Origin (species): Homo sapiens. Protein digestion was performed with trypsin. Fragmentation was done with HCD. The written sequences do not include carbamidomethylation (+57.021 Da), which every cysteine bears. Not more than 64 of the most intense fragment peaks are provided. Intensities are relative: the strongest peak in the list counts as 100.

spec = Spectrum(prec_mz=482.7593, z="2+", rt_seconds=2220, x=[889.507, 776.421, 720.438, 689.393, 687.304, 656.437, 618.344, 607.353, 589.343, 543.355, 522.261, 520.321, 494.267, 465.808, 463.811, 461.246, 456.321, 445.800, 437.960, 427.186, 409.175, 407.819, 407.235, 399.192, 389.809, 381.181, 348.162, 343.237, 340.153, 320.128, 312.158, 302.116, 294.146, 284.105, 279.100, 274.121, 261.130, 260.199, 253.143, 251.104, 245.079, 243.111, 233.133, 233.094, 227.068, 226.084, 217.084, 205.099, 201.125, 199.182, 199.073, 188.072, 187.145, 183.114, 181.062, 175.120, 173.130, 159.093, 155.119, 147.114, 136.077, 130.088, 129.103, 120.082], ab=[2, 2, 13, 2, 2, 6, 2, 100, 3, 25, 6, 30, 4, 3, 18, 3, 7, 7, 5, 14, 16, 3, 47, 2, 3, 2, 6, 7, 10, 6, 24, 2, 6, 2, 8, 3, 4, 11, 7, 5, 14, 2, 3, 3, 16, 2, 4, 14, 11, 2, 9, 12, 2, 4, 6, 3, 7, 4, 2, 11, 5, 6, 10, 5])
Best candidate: EDISIM(ox)IK
ID confidence: 99%
Other candidates: none
Modifications: oxidation on M6
Elemental formula: C41H73N9O15S
Error: +9.7 ppm
Matched intensity: 64%
Backbone bonds with an ion: 6 of 7
Observed mass: 963.504 Da
Annotation: 147.114: y1 | 260.199: y2 | 407.235: y3 | 520.321: y4 | 607.353: y5 | 720.438: y6 | 245.079: b2 | 129.103: y1-H2O | 130.088: y1-NH3 | 343.237: y3-CH4SO | 456.321: y4-CH4SO | 543.355: y5-CH4SO | 589.343: y5-H2O | 656.437: y6-CH4SO | 227.068: b2-H2O | 340.153: b3-H2O | 427.186: b4-H2O | 687.304: b6-H2O | 217.084: a2 | 173.130: internal IS-CO | 183.114: internal IS-H2O | 201.125: internal IS | 233.133: internal IM(ox)-CO | 261.130: internal IM(ox) | 348.162: internal SIM(ox) | 461.246: internal ISIM(ox)